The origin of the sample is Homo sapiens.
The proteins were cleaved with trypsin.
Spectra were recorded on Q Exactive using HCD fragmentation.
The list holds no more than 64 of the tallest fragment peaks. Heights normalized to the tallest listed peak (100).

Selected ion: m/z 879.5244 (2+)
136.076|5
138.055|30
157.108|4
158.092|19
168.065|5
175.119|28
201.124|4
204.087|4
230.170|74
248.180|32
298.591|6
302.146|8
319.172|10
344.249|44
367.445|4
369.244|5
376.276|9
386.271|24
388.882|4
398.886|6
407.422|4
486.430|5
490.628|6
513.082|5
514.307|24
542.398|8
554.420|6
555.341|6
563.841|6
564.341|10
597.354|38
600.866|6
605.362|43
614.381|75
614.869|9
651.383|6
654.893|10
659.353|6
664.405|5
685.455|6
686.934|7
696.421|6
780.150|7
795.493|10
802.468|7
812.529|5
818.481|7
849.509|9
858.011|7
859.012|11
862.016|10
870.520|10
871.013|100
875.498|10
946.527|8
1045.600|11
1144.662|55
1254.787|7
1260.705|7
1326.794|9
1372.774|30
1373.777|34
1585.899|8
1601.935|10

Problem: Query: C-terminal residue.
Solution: Arginine, written R.

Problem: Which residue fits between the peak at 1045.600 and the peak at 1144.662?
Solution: The spacing comes out at 99.062. That corresponds to valine (V), residue mass 99.068.

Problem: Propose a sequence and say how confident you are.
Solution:
1. [+229.1629]-RLDVVAGSVTVLSGR (confident)

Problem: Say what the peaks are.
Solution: 157.108 = y1-H2O, 158.092 = y1-NH3, 175.119 = y1, 201.124 = internal-VT, 230.170 = whole tag, 302.146 = y3-NH3, 319.172 = y3, 386.271 = b1, 514.307 = b8++, 563.841 = b9++, 597.354 = b3-NH3, 605.362 = b10-H2O++, 614.381 = b3, 654.893 = b11-H2O++, 696.421 = b4-NH3, 795.493 = b5-NH3, 818.481 = y8, 870.520 = prec-H2O++, 871.013 = prec-NH3++, 875.498 = y9, 946.527 = y10, 1045.600 = y11, 1144.662 = y12, 1326.794 = b11, 1372.774 = y14, 1373.777 = y14 iso1

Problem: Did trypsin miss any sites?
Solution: 1; cleavage was missed after R1.

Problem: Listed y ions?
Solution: y1, y3, y8, y9, y10, y11, y12 and y14.

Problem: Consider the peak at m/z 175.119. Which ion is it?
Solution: The annotation at m/z 175.119 is y1, which stands for the last residue (R), charge 1+.

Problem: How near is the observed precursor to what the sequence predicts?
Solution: The deviation from the calculated m/z of 879.5254 is -1.1 ppm.